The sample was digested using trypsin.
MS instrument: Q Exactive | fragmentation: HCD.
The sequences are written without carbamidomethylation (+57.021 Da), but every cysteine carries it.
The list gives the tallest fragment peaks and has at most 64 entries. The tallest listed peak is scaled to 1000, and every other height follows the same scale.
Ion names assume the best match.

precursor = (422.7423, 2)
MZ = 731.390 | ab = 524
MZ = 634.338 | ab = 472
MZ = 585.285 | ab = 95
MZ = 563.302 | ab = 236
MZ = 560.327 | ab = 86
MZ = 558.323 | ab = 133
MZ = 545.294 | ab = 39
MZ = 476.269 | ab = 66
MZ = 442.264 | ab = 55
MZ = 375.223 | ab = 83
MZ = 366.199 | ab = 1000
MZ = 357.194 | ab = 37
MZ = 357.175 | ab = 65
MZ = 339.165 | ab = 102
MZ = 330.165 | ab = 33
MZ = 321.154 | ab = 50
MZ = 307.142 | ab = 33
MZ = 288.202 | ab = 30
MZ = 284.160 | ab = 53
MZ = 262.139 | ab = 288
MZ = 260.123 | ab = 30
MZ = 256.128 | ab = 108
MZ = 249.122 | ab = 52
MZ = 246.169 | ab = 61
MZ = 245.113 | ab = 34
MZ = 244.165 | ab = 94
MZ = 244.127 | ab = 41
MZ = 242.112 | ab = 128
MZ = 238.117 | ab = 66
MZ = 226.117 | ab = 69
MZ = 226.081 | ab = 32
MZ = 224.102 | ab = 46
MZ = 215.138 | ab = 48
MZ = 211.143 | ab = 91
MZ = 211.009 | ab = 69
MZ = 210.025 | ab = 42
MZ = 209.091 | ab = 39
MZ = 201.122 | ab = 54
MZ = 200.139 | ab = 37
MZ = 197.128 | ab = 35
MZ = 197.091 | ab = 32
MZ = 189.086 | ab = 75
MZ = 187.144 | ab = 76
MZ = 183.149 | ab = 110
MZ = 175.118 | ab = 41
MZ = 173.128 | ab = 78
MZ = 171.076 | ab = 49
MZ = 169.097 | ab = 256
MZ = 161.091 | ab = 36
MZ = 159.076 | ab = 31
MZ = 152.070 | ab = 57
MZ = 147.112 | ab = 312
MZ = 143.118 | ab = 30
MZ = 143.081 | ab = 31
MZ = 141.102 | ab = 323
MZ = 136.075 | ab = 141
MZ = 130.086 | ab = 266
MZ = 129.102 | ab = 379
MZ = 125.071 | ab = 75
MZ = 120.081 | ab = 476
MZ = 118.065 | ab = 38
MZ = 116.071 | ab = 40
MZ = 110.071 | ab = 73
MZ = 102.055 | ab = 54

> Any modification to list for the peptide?
Nope.

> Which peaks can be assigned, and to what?
y1 +K 147.112
y2 +D 262.139
y3 +L 375.223
y4 +T 476.269
y5 +S 563.302
y6 +A 634.338
y7 +P 731.390
y7++ 366.199
b2 +IP 211.143
y1-H2O 129.102
y1-NH3 130.086
y2-H2O 244.127
y2-NH3 245.113
y5-H2O 545.294
y7-H2O++ 357.194
a2 183.149
int(PA-CO) 141.102
int(AS) 159.076
int(ST-CO) 161.091
int(PA) 169.097
int(ST-H2O) 171.076
int(TL-CO) 187.144
int(ST) 189.086
int(TL-H2O) 197.128
int(TL) 215.138
int(PAS-H2O) 238.117
int(AST-H2O) 242.112
int(PAS) 256.128
int(AST) 260.123
int(TLD) 330.165
int(PAST) 357.175
int(PASTLD) 585.285

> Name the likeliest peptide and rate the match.
  IPASTLDK, probability 99%

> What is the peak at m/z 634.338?
m/z 634.338 is y6: the last 6 residues (ASTLDK), charge 1+.

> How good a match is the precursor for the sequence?
By calculation the m/z is 422.7424, which means an error of -0.2 ppm.